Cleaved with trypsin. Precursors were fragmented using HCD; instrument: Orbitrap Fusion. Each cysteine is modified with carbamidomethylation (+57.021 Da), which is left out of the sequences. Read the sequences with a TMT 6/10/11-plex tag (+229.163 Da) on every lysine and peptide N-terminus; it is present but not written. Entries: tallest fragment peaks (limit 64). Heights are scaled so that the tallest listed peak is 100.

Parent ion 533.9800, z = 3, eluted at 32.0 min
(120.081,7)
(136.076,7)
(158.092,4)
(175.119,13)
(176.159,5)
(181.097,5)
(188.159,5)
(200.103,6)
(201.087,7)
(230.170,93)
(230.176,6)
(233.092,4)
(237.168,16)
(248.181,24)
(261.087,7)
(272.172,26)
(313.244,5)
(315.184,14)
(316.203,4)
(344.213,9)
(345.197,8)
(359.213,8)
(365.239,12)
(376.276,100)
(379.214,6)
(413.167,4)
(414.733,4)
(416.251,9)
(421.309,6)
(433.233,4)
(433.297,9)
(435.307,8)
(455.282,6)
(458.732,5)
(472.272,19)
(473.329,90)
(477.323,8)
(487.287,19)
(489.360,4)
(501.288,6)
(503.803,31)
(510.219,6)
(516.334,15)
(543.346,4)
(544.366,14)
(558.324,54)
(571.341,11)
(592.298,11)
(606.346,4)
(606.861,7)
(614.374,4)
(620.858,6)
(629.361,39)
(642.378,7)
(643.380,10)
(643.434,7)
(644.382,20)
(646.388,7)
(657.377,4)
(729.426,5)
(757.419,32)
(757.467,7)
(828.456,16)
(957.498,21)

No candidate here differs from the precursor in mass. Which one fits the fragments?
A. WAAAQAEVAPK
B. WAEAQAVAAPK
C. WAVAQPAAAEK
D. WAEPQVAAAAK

Pick A, WAAAQAEVAPK. Series b and y, matched ions: 12 for A, 6 for B, 4 for C and 3 for D.

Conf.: 99%
Ion assignments:
* 376.28 = y1+ +K
* 473.33 = y2+ +P
* 237.17 = y2++
* 544.37 = y3+ +A
* 643.43 = y4+ +V
* 416.25 = b1+ +W
* 487.29 = b2+ +A
* 558.32 = b3+ +A
* 629.36 = b4+ +A
* 757.42 = b5+ +Q
* 828.46 = b6+ +A
* 957.50 = b7+ +E
* 729.43 = a5+
* 200.10 = int AQ
* 201.09 = int AE
* 230.17 = whole tag